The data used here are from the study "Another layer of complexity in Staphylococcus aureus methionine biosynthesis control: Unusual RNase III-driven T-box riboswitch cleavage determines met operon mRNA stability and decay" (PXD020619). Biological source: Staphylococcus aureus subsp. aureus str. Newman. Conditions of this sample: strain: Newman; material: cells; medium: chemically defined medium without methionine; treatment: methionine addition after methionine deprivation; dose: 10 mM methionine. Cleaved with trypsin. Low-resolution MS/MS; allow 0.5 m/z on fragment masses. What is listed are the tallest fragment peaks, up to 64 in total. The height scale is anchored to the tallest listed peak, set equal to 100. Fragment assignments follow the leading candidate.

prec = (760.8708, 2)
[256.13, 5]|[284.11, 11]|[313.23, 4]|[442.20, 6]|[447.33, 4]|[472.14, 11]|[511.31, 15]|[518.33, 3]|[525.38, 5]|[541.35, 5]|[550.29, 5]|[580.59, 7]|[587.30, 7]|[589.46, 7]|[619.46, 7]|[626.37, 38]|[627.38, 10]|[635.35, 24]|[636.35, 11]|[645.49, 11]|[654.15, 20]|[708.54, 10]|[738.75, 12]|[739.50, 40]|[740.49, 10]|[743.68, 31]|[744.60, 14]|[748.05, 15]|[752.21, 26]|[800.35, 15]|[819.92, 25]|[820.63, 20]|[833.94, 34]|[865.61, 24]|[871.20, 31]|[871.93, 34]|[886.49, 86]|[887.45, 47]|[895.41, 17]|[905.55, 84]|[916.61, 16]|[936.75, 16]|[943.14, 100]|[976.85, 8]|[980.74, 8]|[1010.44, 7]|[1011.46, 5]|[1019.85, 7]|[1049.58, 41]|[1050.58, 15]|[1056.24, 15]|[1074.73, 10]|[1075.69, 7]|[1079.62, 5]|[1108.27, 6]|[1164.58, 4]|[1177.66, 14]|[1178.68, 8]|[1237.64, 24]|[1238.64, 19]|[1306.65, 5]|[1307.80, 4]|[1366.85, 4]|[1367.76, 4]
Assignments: [(886.49, "y7"), (887.45, "y7+i"), (1049.58, "y8"), (739.50, "y6"), (626.37, "y5"), (752.21, "prec-H2O²⁺"), (635.35, "b5"), (1237.64, "b10"), (654.15, "y10²⁺"), (1238.64, "b10+i"), (895.41, "b7"), (1050.58, "y8+i"), (511.31, "y4"), (1177.66, "y9"), (472.14, "b4"), (636.35, "b5+i"), (284.11, "y2"), (740.49, "y6+i"), (627.38, "y5+i"), (1178.68, "y9+i"), (589.46, "y9²⁺"), (1010.44, "b8"), (525.38, "y8²⁺"), (1011.46, "b8+i"), (1306.65, "y10"), (1307.80, "y10+i"), (1366.85, "b11"), (1367.76, "b11+i")]
Proposed peptide: DVEQYFLDNIEK(+8)
How sure: 0.99
Theoretical neutral mass: 1519.7286 Da; Bond coverage: 9 of 11; Protein match: Putative 5'(3')-deoxyribonucleotidase (SAV0725, P66840); Observed mass: 1519.727 Da